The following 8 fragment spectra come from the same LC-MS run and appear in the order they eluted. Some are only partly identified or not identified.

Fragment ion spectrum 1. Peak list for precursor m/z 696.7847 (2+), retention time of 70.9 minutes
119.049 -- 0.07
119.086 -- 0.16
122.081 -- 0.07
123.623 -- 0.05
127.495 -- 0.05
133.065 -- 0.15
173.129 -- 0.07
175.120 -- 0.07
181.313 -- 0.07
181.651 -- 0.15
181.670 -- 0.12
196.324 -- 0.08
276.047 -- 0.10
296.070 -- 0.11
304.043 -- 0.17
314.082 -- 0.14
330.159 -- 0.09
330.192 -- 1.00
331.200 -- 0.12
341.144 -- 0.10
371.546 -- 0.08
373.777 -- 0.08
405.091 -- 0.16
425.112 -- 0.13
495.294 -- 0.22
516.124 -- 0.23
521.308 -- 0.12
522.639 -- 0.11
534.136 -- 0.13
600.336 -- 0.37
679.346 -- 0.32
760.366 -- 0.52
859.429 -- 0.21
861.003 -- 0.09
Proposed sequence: C[+39.9949]C[+57.0215]TEVC[+57.0215]PENIK
Confidence: good, 90%
Matched intensity: 35% | Species: Mycobacterium tuberculosis
Ions assigned:
ion	m/z
a2	276.047
b2	304.043
internal PEN	341.144
b3	405.091
b4-H2O	516.124
b4	534.136
y5	600.336
y6	760.366
y7	859.429

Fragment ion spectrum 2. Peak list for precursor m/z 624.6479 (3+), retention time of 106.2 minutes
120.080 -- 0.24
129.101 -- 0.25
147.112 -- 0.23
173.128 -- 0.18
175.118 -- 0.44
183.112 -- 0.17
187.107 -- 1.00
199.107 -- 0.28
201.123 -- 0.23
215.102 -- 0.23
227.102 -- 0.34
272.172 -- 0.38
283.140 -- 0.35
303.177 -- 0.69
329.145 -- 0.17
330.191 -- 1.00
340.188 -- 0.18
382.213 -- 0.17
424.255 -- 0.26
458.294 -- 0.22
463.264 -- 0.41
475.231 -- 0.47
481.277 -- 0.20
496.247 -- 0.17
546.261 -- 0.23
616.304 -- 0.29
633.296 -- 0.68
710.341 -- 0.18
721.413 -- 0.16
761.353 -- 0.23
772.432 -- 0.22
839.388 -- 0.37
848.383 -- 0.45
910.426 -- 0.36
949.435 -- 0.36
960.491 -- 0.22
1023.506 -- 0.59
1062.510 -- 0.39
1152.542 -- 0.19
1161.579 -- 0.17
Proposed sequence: DVNPANVVLTSQSAGDQR at M+1
Confidence: firm, 99%
Matched intensity: 43% | Species: Mycobacterium tuberculosis
Ions assigned:
ion	m/z
y1	175.118
a2	187.107
b2	215.102
internal NPA	283.140
y2	303.177
b3	329.145
internal PANVV	481.277
y5	546.261
y6	633.296
b7	710.341
y7	761.353
y8	848.383
y9	949.435
y10	1062.510
y11	1161.579

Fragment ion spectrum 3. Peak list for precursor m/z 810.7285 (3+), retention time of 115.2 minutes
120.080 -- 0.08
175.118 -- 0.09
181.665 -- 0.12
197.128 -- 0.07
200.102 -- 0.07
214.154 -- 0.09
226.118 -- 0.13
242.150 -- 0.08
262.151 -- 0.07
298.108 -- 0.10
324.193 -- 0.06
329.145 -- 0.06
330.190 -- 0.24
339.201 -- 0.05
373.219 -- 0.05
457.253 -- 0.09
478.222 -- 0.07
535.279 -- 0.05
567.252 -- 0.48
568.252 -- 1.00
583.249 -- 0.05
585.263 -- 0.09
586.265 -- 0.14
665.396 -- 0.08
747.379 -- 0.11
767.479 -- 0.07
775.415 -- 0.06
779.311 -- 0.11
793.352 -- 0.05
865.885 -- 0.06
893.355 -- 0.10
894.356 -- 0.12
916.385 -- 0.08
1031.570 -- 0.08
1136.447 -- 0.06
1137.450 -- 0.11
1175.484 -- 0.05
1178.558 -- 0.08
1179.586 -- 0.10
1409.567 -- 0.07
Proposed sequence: QIVVATAPQIGNTGWNGEDSESR at M+1
Confidence: good, 90%
Matched intensity: 22% | Species: Mycobacterium tuberculosis
Ions assigned:
ion	m/z
y1	175.118
a2	214.154
b2	242.150
y2	262.151
b3-NH3	324.193
y4	478.222
b7-H2O	665.396
y7	779.311
y8	893.355
y8 iso1	894.356
y10	1136.447
y10 iso1	1137.450

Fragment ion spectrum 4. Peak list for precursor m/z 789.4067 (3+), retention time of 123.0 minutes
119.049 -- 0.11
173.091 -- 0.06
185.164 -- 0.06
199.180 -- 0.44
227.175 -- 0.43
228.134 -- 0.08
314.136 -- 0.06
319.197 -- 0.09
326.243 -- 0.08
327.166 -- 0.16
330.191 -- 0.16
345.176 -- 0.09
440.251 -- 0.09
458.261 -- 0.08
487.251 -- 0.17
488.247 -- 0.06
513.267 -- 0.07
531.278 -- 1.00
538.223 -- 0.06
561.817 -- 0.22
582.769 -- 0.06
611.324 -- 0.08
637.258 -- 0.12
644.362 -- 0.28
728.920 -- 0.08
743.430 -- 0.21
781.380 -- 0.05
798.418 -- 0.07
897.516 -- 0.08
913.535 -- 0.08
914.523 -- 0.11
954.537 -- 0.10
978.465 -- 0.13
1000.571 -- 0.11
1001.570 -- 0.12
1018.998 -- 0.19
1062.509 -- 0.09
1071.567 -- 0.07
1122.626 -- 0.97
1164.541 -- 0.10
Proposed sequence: ILVQANEAETTTASGLVIPDTAK + an aluminium ion in place of three protons (+23.958 Da) (site open)
Confidence: tentative, 40%
Other candidates: none of these, tentative, 60%
Ions assigned:
ion	m/z
internal TA	173.091
a2	199.180
b2	227.175
internal VQ	228.134
internal PDT	314.136
y3	319.197
b3	326.243
y5-H2O	513.267
y5	531.278
y6	644.362
y7	743.430
y9	913.535
y10	1000.571
y10 iso1	1001.570

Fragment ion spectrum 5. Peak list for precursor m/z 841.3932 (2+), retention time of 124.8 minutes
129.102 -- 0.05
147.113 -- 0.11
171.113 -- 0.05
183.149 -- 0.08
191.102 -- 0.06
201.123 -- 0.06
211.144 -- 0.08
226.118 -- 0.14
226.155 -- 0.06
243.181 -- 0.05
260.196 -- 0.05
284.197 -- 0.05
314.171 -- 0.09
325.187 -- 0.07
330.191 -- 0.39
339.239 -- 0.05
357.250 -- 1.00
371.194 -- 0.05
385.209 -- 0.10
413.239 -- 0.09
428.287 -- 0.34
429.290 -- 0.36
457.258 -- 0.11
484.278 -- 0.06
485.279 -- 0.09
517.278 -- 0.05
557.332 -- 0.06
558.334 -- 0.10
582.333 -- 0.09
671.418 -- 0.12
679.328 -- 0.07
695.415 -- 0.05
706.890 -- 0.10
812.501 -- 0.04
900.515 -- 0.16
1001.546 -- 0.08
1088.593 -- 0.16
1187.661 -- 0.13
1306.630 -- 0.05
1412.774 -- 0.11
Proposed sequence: no reliable match

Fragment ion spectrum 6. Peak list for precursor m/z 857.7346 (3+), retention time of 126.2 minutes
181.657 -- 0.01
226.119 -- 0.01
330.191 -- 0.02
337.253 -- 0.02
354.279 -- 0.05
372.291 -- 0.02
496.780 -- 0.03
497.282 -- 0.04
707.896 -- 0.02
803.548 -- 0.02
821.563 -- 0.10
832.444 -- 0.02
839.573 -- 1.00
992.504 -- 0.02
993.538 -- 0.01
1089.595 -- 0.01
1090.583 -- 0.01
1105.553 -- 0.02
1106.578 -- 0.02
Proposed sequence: DETETDLFGEQTVLC[+57.0215]GGTEELVK at M+1
Confidence: tentative, 60%
Other candidates: none of these, tentative, 40%
Ions assigned:
ion	m/z
y8	832.444
y10	1105.553

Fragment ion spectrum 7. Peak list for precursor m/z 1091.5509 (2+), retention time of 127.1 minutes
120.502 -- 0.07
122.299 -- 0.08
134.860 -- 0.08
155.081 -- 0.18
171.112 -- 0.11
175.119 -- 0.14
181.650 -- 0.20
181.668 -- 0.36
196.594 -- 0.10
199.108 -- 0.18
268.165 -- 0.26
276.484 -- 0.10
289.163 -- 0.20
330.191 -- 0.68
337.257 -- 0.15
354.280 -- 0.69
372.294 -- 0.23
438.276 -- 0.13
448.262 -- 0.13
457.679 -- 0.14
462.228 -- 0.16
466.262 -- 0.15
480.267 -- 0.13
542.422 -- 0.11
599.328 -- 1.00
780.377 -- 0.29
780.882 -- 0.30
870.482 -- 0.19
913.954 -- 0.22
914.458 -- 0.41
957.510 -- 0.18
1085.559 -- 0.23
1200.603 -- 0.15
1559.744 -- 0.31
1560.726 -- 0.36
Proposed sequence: GVPTPGLPFDDQSGTIPNVGGR at M+1
Confidence: good, 90%
Matched intensity: 46% | Species: Mycobacterium tuberculosis
Ions assigned:
ion	m/z
y1	175.119
internal PGL	268.165
y3	289.163
y6	599.328
y15 2+	780.377
y15 2+ iso1	780.882
y9	870.482
y18 2+	913.954
y18 2+ iso1	914.458
y10	957.510
y11	1085.559
y12	1200.603
y15	1559.744

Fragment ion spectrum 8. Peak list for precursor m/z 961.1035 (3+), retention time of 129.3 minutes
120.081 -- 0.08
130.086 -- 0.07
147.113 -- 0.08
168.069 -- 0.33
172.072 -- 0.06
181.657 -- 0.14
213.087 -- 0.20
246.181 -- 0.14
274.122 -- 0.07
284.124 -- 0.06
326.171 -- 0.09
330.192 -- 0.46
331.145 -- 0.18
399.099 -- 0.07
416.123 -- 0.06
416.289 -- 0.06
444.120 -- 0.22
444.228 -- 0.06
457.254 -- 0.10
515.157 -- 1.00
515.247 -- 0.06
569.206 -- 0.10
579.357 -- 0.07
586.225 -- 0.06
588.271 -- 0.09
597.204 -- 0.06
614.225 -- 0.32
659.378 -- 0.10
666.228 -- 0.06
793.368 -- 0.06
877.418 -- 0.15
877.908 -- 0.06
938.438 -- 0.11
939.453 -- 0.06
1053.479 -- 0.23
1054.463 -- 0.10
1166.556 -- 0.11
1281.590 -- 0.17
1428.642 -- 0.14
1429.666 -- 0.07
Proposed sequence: C[+39.9949]EGNAVC[+57.0215]LGIAPDIFDLDDEDYAVVK
Confidence: fair, 70%
Other candidates: none of these, speculative, 30%
Ions assigned:
ion	m/z
imm F	120.081
y1-NH3	130.086
y1	147.113
internal GN	172.072
internal PD	213.087
y2	246.181
internal C[+57.0215]L	274.122
internal APD	284.124
internal PDI	326.171
internal AVC[+57.0215]	331.145
a4	416.123
y4	416.289
b4	444.120
internal AVC[+57.0215]L	444.228
b5	515.157
y5	579.357
internal PDIFD	588.271
b6-NH3	597.204
b6	614.225
y15 2+	877.418
y8	938.438
y9	1053.479
y10	1166.556
y11	1281.590
y12	1428.642

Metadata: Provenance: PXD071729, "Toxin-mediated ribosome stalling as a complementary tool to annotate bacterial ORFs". The sample analysed here came from Mycobacterium tuberculosis H37Rv. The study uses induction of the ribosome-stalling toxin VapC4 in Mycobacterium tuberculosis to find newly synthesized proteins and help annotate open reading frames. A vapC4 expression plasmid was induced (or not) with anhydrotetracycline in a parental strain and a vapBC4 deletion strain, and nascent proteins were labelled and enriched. The protein sample was treated with trypsin for digestion. Note that the instrument was Orbitrap Eclipse.